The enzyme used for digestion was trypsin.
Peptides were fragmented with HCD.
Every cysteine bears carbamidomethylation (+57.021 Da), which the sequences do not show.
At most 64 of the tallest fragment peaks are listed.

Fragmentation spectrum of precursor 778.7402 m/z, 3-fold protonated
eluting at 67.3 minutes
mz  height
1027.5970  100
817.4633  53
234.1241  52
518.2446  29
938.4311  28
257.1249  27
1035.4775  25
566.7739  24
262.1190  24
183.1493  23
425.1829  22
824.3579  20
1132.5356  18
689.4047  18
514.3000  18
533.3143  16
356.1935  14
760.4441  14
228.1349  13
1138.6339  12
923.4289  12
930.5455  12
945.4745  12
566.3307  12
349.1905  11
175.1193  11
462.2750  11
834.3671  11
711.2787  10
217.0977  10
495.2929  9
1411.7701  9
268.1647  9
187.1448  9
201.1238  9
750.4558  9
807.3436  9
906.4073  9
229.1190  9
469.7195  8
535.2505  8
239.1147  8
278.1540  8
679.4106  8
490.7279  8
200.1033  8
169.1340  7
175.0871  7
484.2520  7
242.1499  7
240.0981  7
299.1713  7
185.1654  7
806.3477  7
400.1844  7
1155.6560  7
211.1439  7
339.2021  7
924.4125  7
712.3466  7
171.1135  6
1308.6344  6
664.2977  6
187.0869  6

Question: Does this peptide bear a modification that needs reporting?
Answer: Yes. Modification list: deamidation on N6.

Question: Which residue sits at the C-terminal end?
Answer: Lysine, symbol K.

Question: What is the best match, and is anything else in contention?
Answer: NFYGGN(+0.98)GIVGAQQPLGAGVALAMK - 0.95

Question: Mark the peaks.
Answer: 171.1135 [int. GI]; 183.1493 [int. PL-CO]; 200.1033 [int. AQ]; 211.1439 [int. PL]; 228.1349 [int. VGA]; 234.1241 [a2]; 242.1499 [int. LGA]; 257.1249 [int. QQ]; 262.1190 [b2]; 268.1647 [int. PLG]; 278.1540 [y2]; 299.1713 [int. LGAG]; 339.2021 [int. QPL]; 349.1905 [y3]; 356.1935 [int. VGAQ]; 425.1829 [b3]; 462.2750 [y4]; 495.2929 [int. PLGAGV]; 514.3000 [y11(2+)]; 533.3143 [y5]; 689.4047 [y7]; 711.2787 [b7]; 760.4441 [y8]; 806.3477 [b8-H2O]; 817.4633 [y9]; 824.3579 [b8]; 906.4073 [b9-NH3]; 923.4289 [b9]; 930.5455 [y10]; 1027.5970 [y11]; 1138.6339 [y12-NH3]; 1155.6560 [y12]; 1411.7701 [y15]

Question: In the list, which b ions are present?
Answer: b2, b3, b7, b8 and b9.

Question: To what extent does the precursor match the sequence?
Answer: Calculated m/z 778.7352 implies an error of +6.4 ppm.